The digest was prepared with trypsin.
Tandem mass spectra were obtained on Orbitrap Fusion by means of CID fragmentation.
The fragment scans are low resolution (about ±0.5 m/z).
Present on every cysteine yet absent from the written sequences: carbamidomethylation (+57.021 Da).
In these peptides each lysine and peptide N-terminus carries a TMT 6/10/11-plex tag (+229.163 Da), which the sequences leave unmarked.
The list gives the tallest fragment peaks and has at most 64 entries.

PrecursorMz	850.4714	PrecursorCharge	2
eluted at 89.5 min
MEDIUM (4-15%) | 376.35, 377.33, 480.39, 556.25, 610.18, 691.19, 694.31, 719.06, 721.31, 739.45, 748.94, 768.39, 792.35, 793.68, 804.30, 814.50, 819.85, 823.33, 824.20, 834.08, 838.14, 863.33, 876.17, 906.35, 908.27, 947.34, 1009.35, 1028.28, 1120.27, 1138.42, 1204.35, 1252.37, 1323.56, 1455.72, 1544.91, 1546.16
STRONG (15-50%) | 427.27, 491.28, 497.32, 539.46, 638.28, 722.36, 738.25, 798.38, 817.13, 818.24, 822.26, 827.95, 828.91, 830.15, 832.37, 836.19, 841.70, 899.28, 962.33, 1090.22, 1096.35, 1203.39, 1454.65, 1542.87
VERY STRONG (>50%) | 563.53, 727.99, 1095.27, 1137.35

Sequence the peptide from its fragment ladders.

At charge 2+, a precursor m/z of 850.4714 gives a neutral mass of 1698.928 Da.

y series from the C-terminal end, starting value H2O + H+ (19.018):
y? 497.32: +478.30 = an unread stretch
y? 610.18: +112.86 = L/I
y? 738.25: +128.07 = Q
y? 908.27: +170.02 = possibly A + V, or G + L/I
y? 1009.35: +101.08 = T
y? 1137.35: +128.00 = Q
y? 1252.37: +115.02 = D
y? 1323.56: +71.19 = A
Delta (MH+ - last y): 376.38 = F with the terminal +229.16

From the N-terminus, the b series, with one proton (1.007) as its origin:
b? 691.19: +690.18 = an unread stretch
b? 792.35: +101.16 = T
b? 863.33: +70.98 = A
b? 962.33: +99.00 = V
b? 1090.22: +127.89 = Q
b? 1203.39: +113.17 = L/I
Subtract the last b ion from the whole peptide (MH+, less water): 478.53 = an unread stretch

Combined: FADQTAVQL(478.30 Da). These steps give only the mass of each gap. I and L are not distinguished.

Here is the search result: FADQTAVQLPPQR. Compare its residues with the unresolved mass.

- PPQR: calculated 478.265, observed 478.30
The peptide's calculated mass is 1698.926 Da.

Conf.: 99%
Fragment assignments:
497.32: y4+
610.18: y5+
691.19: b4+
721.31: y6-NH3+
738.25: y6+
792.35: b5+
841.70: precursor-H2O++
863.33: b6+
908.27: y8+
962.33: b7+
1009.35: y9+
1090.22: b8+
1137.35: y10+
1138.42: y10+ 13C
1203.39: b9+
1204.35: b9+ 13C
1252.37: y11+
1323.56: y12+